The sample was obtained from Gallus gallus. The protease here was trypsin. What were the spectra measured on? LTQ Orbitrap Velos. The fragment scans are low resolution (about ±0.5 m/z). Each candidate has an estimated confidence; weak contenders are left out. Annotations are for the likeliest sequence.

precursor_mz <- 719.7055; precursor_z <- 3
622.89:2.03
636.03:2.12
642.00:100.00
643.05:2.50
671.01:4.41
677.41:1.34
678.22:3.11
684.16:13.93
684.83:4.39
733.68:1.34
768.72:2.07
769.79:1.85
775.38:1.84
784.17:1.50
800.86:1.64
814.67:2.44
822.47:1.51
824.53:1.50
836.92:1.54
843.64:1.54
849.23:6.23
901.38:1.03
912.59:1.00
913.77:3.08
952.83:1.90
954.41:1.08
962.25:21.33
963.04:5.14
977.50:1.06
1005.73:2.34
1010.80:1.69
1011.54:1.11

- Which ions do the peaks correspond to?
  684.16,y12 2+
849.23,y15 2+
913.77,y16 2+
962.25,y17 2+
642.00,y17 3+
1005.73,y18 2+

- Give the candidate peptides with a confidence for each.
    FSPEC(cam)AVVLLEHLDTAVTR (0.99)